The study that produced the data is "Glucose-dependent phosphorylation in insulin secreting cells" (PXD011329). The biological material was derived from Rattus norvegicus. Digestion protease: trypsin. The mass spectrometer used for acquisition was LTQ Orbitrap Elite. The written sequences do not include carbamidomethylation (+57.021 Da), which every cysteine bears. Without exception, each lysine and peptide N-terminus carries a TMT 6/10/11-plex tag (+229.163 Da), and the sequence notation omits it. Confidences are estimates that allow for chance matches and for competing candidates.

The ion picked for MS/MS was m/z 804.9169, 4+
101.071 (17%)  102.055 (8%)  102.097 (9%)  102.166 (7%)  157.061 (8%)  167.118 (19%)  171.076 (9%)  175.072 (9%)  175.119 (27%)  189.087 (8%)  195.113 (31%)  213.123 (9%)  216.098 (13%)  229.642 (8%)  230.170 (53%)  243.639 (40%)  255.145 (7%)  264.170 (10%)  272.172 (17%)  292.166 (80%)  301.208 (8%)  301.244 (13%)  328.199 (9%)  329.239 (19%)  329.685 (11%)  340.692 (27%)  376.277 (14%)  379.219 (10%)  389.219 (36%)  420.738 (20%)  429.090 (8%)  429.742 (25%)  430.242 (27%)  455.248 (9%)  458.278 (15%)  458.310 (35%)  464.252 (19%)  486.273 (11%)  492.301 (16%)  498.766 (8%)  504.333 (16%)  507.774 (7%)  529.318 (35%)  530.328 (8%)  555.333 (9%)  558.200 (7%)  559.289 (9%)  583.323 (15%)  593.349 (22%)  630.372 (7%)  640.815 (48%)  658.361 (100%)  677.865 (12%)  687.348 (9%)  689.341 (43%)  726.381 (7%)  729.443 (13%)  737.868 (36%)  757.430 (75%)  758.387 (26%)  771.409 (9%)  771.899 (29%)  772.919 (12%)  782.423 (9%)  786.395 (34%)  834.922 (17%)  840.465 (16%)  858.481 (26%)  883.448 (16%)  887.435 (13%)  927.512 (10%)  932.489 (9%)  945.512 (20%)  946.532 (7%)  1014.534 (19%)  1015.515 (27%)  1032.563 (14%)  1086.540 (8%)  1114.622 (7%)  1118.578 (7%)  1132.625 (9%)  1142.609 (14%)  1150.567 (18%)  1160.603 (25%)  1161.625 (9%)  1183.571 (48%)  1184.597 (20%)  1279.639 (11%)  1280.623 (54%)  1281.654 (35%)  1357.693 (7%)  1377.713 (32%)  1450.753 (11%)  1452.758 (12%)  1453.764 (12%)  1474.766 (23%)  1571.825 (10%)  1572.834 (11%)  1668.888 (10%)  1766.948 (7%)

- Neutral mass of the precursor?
  Result 3215.638 Da; calc: (m/z − 1.00728) × 4.

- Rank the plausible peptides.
  ALDEVTSSQPPPPPPPPPPAQEAQESAPR, 99%

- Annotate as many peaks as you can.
  101.071: Imm-Q, 102.055: Imm-E, 157.061: int. SS-H2O, 167.118: int. PP-CO, 171.076: int. TS-H2O, 175.072: int. SS, 175.119: y1, 189.087: int. TS, 195.113: int. PP, 216.098: int. SQ, 230.170: whole tag, 255.145: y2-NH3, 272.172: y2, 292.166: int. PPP, 301.208: b1, 389.219: int. PPPP, 430.242: y4, 486.273: int. PPPPP, 529.318: b3, 559.289: y5, 583.323: int. PPPPPP, 640.815: y12++, 658.361: b4, 687.348: y6, 689.341: y13++, 737.868: y14++, 757.430: b5, 758.387: y7, 786.395: y15++, 834.922: y16++, 840.465: b6-H2O, 858.481: b6, 883.448: y17++, 945.512: b7, 1014.534: b8-H2O, 1160.603: b9, 1183.571: y11, 1280.623: y12

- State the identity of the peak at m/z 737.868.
  m/z 737.868: y14++, the last 14 residues (PPPPAQEAQESAPR), charge 2+.